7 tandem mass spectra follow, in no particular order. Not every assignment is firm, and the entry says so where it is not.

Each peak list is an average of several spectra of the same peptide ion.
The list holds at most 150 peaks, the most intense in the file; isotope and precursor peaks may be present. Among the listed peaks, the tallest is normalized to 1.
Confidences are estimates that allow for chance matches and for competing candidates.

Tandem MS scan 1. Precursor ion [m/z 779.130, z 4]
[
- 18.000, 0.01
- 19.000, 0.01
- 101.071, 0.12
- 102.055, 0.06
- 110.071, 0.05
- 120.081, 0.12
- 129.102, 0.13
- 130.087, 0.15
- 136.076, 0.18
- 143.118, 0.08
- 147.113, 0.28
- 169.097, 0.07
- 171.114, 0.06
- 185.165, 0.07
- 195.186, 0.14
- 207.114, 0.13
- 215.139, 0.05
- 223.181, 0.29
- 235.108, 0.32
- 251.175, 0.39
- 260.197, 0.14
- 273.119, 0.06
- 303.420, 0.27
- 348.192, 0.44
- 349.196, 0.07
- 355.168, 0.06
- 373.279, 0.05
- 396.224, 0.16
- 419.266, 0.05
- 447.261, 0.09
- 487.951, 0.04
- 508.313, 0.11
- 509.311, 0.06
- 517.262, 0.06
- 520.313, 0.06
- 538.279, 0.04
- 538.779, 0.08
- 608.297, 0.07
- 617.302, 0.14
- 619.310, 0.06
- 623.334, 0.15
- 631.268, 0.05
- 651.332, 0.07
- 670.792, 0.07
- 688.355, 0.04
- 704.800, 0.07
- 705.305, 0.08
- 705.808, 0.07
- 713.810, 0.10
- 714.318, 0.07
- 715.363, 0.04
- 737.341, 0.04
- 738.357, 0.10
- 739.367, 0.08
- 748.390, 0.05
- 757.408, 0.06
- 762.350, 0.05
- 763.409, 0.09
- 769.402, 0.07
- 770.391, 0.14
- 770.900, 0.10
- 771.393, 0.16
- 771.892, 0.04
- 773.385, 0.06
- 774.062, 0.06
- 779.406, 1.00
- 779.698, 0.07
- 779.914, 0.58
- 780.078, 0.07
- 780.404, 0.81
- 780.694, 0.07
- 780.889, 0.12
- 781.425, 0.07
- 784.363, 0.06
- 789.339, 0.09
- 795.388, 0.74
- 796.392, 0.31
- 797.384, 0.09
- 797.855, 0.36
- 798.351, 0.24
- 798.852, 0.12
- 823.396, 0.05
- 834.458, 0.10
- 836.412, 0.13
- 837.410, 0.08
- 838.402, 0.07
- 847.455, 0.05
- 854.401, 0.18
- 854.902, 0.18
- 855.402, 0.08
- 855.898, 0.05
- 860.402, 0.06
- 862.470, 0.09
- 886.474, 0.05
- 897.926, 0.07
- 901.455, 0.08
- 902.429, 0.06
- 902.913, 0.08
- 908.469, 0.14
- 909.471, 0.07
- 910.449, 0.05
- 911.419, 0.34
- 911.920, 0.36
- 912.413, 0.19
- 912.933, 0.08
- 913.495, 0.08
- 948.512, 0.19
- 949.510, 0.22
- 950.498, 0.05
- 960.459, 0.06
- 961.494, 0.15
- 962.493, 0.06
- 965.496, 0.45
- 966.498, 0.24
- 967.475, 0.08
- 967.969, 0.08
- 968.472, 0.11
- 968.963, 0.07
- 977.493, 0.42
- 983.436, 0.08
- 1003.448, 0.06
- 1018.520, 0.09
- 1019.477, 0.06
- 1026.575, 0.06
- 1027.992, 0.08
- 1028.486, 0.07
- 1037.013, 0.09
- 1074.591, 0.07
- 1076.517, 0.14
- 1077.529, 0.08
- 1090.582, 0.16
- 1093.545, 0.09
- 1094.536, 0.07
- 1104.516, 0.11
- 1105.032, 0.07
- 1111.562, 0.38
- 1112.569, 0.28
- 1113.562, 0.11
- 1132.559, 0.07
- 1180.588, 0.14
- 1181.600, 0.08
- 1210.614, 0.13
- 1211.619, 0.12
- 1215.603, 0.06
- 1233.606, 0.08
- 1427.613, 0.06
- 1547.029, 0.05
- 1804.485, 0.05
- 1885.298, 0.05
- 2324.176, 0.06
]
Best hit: FDHHSIVGNNWSPALN[+0.9840]ISQSLGDDFTLK
Confidence in the match: moderate, 75%
Competing matches: FDHHSIVGNN[+0.9840]WSPALNISQSLGDDFTLK [very weak, 5%]; FDHHSIVGN[+0.9840]NWSPALNISQSLGDDFTLK [very weak, 5%]
Positional isomers that this scan does not fully resolve.
Matched peaks for the first candidate:
Q immonium	101.071
H immonium	110.071
F immonium	120.081
y1-H2O	129.102
y1-NH3	130.087
y1	147.113
a2	235.108
y2	260.197
y4	508.313
y4 isotope	509.311
y5	623.334
b6	737.341
y6	738.357
y6 isotope	739.367
y7	795.388
y7 isotope	796.392
y7 2nd isotope	797.384
b7	836.412
b7 isotope	837.410
b15²⁺	838.402
y8	908.469
y8 isotope	909.471
y9-H2O	977.493
y22-NH3²⁺	1180.588
y11	1210.614
y11 isotope	1211.619

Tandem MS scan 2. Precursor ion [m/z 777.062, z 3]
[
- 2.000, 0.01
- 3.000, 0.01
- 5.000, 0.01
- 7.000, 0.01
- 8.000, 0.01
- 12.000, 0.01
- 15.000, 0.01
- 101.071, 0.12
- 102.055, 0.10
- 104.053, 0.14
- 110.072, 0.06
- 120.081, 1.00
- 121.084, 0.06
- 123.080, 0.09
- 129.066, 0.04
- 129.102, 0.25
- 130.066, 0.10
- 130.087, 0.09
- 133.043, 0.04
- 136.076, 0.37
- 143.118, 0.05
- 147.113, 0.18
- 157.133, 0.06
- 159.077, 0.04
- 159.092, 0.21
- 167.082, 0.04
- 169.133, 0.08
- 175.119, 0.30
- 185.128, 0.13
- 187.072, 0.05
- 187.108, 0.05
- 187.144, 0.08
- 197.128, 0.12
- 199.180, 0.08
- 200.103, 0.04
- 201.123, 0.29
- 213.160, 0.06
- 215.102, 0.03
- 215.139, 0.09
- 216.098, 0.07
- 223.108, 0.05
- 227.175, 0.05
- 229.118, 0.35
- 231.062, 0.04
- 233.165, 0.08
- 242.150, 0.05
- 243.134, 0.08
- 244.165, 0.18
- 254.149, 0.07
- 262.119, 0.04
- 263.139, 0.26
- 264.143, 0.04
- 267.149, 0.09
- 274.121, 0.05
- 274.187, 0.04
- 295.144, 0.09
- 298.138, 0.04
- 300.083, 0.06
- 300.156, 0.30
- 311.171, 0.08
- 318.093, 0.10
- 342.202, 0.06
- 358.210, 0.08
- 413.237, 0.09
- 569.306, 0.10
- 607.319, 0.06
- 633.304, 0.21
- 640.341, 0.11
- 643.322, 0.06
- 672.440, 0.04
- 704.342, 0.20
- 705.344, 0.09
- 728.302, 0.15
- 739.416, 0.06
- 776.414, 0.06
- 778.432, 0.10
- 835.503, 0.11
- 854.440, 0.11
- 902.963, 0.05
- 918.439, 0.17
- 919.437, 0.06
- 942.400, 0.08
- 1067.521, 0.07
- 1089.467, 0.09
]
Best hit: FFLNTILGMGGFIDVAGM[+15.9949]ANPK
Confidence in the match: strong, 90%
Residues the ladder does not order: L3-I13, D14-V15, G17-A19
Matched peaks:
M immonium	104.053
F immonium	120.081
F immonium isotope	121.084
y1-H2O	129.102
y1-NH3	130.087
y1	147.113
y2	244.165
internal-GGF	262.119
a2	267.149
b2	295.144
y3	358.210
y6-CH4SO	569.306
y6	633.304
y7-CH4SO	640.341
y7	704.342
y7 isotope	705.344
y8-CH4SO	739.416
y9-CH4SO	854.440
y9	918.439
y9 isotope	919.437

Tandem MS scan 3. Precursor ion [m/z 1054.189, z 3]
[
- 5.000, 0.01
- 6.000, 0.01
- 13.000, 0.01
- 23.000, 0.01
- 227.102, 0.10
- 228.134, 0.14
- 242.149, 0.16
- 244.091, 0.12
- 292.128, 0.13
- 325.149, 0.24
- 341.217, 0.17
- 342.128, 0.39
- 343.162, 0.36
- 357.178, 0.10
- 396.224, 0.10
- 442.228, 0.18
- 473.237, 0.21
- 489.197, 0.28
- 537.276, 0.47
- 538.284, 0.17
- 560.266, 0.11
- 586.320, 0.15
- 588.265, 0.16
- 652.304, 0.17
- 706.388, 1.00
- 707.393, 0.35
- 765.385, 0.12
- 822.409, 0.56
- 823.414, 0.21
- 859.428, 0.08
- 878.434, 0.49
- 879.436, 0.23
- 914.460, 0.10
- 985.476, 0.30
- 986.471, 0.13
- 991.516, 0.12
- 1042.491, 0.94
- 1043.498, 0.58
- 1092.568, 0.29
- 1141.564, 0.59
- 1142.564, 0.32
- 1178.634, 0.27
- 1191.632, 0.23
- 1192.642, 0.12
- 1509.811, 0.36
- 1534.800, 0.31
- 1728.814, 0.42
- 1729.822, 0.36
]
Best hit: EVN[+0.9840]VPVEFIGFSIPDEFVVGYGIDYAQR
Confidence in the match: strong, 90%
Residues the ladder does not order: E1-I13, P14-V18, Y25-R28
Matched peaks:
internal-GFS	292.128
internal-PDE	342.128
internal-PVEF	473.237
internal-PDEF	489.197
y4	537.276
y4 isotope	538.284
internal-PVEFI	586.320
internal-PDEFV	588.265
y5	652.304
y6	765.385
y7	822.409
y7 isotope	823.414
y8	985.476
y8 isotope	986.471
y9	1042.491
y9 isotope	1043.498
y10	1141.564
y10 isotope	1142.564
y15	1728.814
y15 isotope	1729.822

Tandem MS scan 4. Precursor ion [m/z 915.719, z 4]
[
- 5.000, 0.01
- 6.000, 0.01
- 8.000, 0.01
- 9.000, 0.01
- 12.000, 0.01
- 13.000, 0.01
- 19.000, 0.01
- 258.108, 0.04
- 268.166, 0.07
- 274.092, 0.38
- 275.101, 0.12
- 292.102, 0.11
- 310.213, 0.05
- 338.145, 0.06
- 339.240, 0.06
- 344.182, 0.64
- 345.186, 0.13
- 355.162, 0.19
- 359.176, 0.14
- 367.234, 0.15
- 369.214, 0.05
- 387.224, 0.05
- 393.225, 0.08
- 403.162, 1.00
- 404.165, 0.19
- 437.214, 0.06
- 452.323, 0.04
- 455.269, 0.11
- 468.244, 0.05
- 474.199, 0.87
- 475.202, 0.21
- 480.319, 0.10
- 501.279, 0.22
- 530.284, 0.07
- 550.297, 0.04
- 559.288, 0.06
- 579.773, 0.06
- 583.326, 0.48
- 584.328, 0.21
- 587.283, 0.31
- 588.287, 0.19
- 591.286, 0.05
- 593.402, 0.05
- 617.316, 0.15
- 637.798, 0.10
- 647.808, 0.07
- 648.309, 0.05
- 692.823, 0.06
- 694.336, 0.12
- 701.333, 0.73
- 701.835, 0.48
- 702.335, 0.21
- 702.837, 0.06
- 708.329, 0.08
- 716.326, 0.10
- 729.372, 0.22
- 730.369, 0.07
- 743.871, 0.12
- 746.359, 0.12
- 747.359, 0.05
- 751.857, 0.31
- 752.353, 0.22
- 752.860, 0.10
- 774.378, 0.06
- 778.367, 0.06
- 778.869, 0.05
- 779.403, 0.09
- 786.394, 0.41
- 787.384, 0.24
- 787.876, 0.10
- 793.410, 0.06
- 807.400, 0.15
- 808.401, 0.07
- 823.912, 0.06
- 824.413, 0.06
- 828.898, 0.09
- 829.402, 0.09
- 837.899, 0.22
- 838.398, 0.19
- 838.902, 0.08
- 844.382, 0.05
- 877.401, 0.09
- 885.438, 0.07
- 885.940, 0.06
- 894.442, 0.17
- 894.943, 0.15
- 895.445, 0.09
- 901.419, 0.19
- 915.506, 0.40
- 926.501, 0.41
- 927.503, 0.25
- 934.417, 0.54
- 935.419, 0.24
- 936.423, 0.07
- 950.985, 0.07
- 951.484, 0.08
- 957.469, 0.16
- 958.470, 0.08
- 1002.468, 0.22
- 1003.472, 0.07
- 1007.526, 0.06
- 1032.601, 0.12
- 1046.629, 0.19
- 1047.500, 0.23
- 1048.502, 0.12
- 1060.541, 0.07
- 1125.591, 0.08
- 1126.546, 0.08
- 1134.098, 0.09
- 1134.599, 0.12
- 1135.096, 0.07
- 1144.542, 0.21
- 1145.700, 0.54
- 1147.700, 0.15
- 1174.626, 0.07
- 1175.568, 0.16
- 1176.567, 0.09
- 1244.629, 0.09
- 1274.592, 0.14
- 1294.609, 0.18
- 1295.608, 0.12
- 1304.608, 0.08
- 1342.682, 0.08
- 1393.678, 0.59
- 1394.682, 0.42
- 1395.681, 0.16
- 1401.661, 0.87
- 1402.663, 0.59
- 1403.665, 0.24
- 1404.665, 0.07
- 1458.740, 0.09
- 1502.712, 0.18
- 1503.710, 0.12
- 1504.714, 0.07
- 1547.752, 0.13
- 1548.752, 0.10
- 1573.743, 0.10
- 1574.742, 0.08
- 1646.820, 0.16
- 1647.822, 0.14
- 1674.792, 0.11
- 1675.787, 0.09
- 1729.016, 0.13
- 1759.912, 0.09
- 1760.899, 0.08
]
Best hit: E[-18.0106]YQAIEQLAEHVPGVLLLTATPEQLGMESHFAR
Confidence in the match: very strong, 99%
Residues the ladder does not order: E1-Y2, A9-H11, P13-G14, F31-R33
Matched peaks:
internal-EQ	258.108
b2	275.101
internal-AEH	338.145
internal-PEQ	355.162
internal-PGVL	367.234
internal-LTAT	387.224
y3	393.225
b3	403.162
b3 isotope	404.165
internal-AEHV	437.214
internal-PEQL	468.244
b4	474.199
b4 isotope	475.202
internal-PGVLL	480.319
y4	530.284
a5	559.288
y10-NH3²⁺	579.773
b5	587.283
b5 isotope	588.287
internal-PGVLLL	593.402
y5	617.316
b11²⁺	647.808
b11²⁺ isotope	648.309
y12-NH3²⁺	692.823
y12²⁺	701.333
y12²⁺ isotope	701.835
y12²⁺ 2nd isotope	702.335
y12²⁺ 3rd isotope	702.837
b6	716.326
y6	746.359
y6 isotope	747.359
y13²⁺	751.857
y13²⁺ isotope	752.353
y13²⁺ 2nd isotope	752.860
b14²⁺	774.378
y14-H2O²⁺	778.367
y14-H2O²⁺ isotope	778.869
y14²⁺	787.384
y14²⁺ isotope	787.876
b15²⁺	823.912
b15²⁺ isotope	824.413
y15-H2O²⁺	828.898
y15-H2O²⁺ isotope	829.402
y15²⁺	837.899
y15²⁺ isotope	838.398
y15²⁺ 2nd isotope	838.902
b7	844.382
y7	877.401
y16-H2O²⁺	885.438
y16-H2O²⁺ isotope	885.940
y16²⁺	894.442
y16²⁺ isotope	894.943
y16²⁺ 2nd isotope	895.445
y8	934.417
y8 isotope	935.419
y8 2nd isotope	936.423
y17²⁺	950.985
y17²⁺ isotope	951.484
b8	957.469
b8 isotope	958.470
y18²⁺	1007.526
y9	1047.500
y9 isotope	1048.502
y21-NH3²⁺	1125.591
y21²⁺	1134.098
y21²⁺ isotope	1134.599
y21²⁺ 2nd isotope	1135.096
y22-H2O²⁺	1174.626
y10	1175.568
y10 isotope	1176.567
b11	1294.609
b11 isotope	1295.608
y11	1304.608
b12	1393.678
b12 isotope	1394.682
b12 2nd isotope	1395.681
y12	1401.661
y12 isotope	1402.663
y12 2nd isotope	1403.665
y12 3rd isotope	1404.665
y13	1502.712
y13 isotope	1503.710
y13 2nd isotope	1504.714
b14	1547.752
b14 isotope	1548.752
y14	1573.743
y14 isotope	1574.742
b15	1646.820
b15 isotope	1647.822
y15	1674.792
y15 isotope	1675.787
b16	1759.912
b16 isotope	1760.899

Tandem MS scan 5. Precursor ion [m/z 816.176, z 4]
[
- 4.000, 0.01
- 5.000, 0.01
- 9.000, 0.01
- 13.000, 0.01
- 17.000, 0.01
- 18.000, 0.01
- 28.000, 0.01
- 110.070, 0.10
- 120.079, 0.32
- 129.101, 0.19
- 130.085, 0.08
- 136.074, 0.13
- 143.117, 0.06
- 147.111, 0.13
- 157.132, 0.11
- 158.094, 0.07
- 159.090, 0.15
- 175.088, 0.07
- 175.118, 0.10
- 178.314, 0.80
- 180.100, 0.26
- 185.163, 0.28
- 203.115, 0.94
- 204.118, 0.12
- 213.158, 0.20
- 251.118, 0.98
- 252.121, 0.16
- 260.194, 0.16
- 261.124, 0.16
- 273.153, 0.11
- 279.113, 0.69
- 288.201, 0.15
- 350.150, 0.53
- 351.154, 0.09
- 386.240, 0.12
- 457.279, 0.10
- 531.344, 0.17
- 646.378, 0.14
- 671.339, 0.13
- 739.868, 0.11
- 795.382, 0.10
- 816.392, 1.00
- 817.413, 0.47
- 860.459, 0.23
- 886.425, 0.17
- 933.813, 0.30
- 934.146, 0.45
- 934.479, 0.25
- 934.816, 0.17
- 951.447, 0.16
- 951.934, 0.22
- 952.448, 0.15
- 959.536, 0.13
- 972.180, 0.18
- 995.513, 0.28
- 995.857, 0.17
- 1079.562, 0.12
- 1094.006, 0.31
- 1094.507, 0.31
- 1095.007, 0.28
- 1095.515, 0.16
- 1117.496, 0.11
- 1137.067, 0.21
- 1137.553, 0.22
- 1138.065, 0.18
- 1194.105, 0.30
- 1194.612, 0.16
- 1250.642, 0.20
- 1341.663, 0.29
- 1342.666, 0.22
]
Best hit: FMALGSGVIIDADKGYVVTNNHVVDN[+0.9840]ATVIK
Confidence in the match: strong, 90%
Residues the ladder does not order: F1-M2, G5-I10, D11-H22, V24-N26, A27-V29
Matched peaks:
H immonium	110.070
F immonium	120.079
y1-H2O	129.101
y1-NH3	130.085
Y immonium	136.074
y1	147.111
internal-VI-CO	185.163
internal-VI	213.158
a2	251.118
a2 isotope	252.121
y2	260.194
b2	279.113
b3	350.150
b3 isotope	351.154
y5	531.344
y8	860.459
y27³⁺	933.813
y27³⁺ isotope	934.146
y27³⁺ 2nd isotope	934.479
y27³⁺ 3rd isotope	934.816
y9	959.536
y21²⁺	1137.067
y21²⁺ isotope	1137.553
y21²⁺ 2nd isotope	1138.065

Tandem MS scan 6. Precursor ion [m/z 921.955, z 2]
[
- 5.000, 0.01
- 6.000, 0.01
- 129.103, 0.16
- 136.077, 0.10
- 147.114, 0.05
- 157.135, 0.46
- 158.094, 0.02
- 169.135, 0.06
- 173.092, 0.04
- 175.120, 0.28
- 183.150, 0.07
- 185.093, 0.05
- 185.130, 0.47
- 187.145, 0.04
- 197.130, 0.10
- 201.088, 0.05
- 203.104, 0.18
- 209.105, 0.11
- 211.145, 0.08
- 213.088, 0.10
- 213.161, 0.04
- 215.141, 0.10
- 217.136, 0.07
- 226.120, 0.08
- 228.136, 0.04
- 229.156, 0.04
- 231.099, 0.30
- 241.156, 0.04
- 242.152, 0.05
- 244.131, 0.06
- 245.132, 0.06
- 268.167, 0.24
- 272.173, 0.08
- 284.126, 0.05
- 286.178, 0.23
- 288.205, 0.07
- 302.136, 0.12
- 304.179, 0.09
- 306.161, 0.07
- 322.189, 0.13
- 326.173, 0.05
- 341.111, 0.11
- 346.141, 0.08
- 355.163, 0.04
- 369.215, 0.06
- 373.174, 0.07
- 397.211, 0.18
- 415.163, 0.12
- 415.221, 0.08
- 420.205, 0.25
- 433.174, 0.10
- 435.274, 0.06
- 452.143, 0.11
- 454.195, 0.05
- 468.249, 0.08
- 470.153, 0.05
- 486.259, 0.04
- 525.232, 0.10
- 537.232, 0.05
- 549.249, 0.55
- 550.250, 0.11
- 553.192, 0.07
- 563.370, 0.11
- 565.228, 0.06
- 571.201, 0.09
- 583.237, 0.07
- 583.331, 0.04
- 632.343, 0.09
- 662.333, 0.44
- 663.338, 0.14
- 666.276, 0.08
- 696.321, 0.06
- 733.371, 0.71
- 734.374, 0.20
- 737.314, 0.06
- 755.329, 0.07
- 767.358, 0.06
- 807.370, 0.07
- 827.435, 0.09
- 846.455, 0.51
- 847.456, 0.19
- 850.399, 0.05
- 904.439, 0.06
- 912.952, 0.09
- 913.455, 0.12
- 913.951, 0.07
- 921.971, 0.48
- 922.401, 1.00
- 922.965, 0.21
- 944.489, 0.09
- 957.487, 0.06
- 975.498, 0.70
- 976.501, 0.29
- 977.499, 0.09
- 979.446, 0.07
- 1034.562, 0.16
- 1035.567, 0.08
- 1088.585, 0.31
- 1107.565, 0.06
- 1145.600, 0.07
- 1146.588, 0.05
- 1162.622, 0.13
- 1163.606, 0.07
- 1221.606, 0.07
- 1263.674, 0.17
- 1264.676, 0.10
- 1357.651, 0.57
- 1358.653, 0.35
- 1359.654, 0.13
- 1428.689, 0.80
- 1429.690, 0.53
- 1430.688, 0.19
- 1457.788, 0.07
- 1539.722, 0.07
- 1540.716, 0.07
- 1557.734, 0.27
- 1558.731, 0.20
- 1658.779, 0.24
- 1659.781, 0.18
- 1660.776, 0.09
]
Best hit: E[-18.0106]YASFTQEQVDKIFR
Confidence in the match: strong, 90%
Residues the ladder does not order: E1-A3, E8-D11
Matched peaks:
Y immonium	136.077
y1-NH3	158.094
y1	175.120
y2-H2O	304.179
y2	322.189
b3	346.141
b4-H2O	415.163
b4	433.174
y3	435.274
y4	563.370
y10²⁺	632.343
b12-NH3²⁺	696.321
prec-H2O²⁺	912.952
prec-NH3²⁺	913.455
prec-NH3²⁺ isotope	913.951
prec²⁺	921.971
y8	1034.562
y8 isotope	1035.567
y9-NH3	1145.600
y9-NH3 isotope	1146.588
y9	1162.622
y9 isotope	1163.606
y10	1263.674
y10 isotope	1264.676

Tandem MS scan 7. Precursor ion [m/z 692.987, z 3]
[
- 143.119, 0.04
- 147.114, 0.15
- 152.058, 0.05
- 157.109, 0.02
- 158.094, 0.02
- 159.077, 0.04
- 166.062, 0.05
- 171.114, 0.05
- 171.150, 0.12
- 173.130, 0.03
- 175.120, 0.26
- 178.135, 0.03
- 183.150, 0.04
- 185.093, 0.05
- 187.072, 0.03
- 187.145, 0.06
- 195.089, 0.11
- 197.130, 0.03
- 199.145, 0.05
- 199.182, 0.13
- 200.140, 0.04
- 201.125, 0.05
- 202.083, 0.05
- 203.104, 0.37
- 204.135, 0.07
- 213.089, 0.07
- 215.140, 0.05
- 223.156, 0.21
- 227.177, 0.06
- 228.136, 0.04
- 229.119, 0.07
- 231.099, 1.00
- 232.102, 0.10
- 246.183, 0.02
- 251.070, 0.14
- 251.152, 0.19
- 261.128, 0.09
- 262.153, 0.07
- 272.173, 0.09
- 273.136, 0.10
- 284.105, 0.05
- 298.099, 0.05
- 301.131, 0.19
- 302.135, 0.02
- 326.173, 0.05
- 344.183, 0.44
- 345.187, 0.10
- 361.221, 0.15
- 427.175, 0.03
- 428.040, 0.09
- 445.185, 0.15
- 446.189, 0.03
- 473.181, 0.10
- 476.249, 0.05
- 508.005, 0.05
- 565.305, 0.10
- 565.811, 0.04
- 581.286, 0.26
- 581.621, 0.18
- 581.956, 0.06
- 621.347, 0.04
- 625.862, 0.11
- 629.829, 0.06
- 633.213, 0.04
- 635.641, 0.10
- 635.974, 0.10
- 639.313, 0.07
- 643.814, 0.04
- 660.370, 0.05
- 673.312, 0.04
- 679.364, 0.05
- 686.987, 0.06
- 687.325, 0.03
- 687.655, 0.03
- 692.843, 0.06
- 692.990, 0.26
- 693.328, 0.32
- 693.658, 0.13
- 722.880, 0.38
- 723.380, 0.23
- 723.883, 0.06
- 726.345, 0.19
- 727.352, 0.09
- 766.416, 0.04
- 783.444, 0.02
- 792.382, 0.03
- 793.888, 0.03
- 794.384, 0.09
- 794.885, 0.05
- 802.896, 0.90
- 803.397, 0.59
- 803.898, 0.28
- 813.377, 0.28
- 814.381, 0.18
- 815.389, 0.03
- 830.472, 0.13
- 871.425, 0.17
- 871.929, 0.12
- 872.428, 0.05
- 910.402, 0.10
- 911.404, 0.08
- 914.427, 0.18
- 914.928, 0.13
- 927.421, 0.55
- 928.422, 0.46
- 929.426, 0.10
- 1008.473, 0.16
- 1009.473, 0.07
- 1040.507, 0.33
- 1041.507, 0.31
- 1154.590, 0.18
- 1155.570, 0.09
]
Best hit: GDYHC[+57.0215]SVEAFQAFHRPR
Confidence in the match: very strong, 99%
Residues the ladder does not order: G1-D2, A9-Q11, A12-R15
Matched peaks:
y1-H2O	157.109
y1-NH3	158.094
y1	175.120
y2	272.173
a4	445.185
a4 isotope	446.189
b4	473.181
y9²⁺	565.305
y9²⁺ isotope	565.811
y14³⁺	581.286
y14³⁺ isotope	581.621
y14³⁺ 2nd isotope	581.956
y10²⁺	629.829
b5	633.213
y15³⁺	635.641
y15³⁺ isotope	635.974
y11²⁺	679.364
prec-H2O³⁺	686.987
prec-H2O³⁺ isotope	687.325
prec-H2O³⁺ 2nd isotope	687.655
prec³⁺	692.990
prec³⁺ isotope	693.328
prec³⁺ 2nd isotope	693.658
y12²⁺	722.880
y12²⁺ isotope	723.380
y12²⁺ 2nd isotope	723.883
y6-NH3	766.416
y6	783.444
y13-H2O²⁺	793.888
y13-NH3²⁺	794.384
y13-NH3²⁺ isotope	794.885
y13²⁺	802.896
y13²⁺ isotope	803.397
y13²⁺ 2nd isotope	803.898
y14²⁺	871.425
y14²⁺ isotope	871.929
y14²⁺ 2nd isotope	872.428

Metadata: Species: Escherichia coli. Fragmentation type: HCD.